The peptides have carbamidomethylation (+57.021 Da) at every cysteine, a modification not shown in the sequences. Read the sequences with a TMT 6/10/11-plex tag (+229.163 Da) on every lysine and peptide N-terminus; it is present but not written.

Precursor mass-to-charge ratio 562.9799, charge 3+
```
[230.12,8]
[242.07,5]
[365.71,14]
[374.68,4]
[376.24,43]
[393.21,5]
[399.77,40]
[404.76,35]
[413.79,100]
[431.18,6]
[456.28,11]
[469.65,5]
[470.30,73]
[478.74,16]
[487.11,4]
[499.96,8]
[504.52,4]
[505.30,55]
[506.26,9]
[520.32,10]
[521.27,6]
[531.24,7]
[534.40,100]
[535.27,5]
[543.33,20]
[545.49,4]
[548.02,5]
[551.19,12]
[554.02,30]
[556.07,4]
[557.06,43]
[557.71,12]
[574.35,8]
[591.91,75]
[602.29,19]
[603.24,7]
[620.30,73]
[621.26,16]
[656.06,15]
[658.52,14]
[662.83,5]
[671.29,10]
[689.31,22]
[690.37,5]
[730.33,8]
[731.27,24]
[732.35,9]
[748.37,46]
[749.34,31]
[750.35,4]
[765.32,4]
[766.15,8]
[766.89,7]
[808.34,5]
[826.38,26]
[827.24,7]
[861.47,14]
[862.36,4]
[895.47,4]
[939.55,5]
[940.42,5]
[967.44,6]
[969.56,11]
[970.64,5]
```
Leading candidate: CIVSHLQDEK, 0.99
Calculated monoisotopic mass: 1685.9176 Da
Mass error: +0.1 ppm
Share of listed intensity explained: 72%
Bond coverage: 7 of 9
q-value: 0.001
Measured neutral mass: 1685.918 Da
Specificity: one end was not made by the enzyme
Order not shown by the fragments: C1-V3
Ion assignments:
ion	m/z
y4++	374.68
y1+	376.24
b5-H2O++	404.76
b5++	413.79
y5++	431.18
b6++	470.30
y6++	499.96
y2+	505.30
y2+ isotope	506.26
b7++	534.40
y7++	543.33
precursor-H2O+++	557.06
a3+	574.35
b8++	591.91
b3+	602.29
y3+	620.30
y3+ isotope	621.26
b4-H2O+	671.29
b4+	689.31
b4+ isotope	690.37
y4-H2O+	730.33
y4-NH3+	731.27
y4-NH3+ isotope	732.35
y4+	748.37
b5+	826.38
b5+ isotope	827.24
y5+	861.47
y5+ isotope	862.36
b6+	939.55

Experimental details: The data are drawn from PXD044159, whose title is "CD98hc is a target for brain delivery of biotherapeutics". The sample originates from Homo sapiens. Enzyme: trypsin. How were the spectra acquired? On Orbitrap Fusion, using CID. Low-resolution MS/MS; allow 0.5 m/z on fragment masses.